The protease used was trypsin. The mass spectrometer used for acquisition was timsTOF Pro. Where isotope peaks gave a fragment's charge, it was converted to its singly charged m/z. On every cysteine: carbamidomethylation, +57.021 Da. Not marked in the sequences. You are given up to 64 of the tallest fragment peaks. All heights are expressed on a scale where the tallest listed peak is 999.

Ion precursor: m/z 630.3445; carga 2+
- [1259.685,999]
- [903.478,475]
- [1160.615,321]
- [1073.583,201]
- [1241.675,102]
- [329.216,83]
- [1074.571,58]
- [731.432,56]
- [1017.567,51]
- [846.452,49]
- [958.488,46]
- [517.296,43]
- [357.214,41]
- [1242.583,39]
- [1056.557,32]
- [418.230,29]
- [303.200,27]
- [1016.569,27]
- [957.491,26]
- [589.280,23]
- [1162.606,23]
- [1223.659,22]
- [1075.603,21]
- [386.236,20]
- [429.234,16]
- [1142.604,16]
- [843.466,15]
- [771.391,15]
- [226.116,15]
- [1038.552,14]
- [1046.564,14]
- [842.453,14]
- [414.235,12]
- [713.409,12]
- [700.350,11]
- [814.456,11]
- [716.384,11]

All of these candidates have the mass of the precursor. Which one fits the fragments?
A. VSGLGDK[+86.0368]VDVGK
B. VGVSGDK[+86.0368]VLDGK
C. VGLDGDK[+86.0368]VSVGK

A
The matched b and y ions number 14 for A, 2 for B and 5 for C.

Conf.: 90%
Annotated peaks: [(1259.69, "precursor"), (903.48, "y8"), (1160.62, "y11"), (1073.58, "y10"), (329.22, "a4"), (731.43, "y6"), (846.45, "y7"), (517.30, "y5"), (357.21, "b4"), (1056.56, "b10"), (418.23, "y4"), (303.20, "y3"), (1016.57, "y9"), (957.49, "b9"), (429.23, "DK[+86.0368]V internal"), (1142.60, "y11-H2O"), (226.12, "b3-H2O"), (1038.55, "b10-H2O"), (842.45, "b8"), (414.24, "b5")]